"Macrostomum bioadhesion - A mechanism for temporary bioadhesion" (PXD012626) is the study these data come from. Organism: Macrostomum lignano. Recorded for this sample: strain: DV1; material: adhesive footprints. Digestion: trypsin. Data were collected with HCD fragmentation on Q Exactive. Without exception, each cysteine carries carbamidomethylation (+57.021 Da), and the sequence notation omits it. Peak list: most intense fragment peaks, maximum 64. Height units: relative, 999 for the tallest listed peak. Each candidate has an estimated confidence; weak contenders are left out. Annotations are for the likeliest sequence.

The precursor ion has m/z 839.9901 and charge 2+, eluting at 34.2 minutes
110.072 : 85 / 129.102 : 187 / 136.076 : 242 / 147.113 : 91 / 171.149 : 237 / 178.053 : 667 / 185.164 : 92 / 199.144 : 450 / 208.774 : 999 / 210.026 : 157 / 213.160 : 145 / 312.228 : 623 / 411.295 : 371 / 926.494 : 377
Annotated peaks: 312.228 b3, 199.144 b2, 926.494 y9, 411.295 b4, 171.149 a2, 129.102 y1-H2O, 213.160 internal VI, 185.164 internal VI-CO, 147.113 y1
ID: VVIVIAGTPPTNGEAIK
Assignment confidence: 90%
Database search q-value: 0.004
Observed mass: 1677.966 Da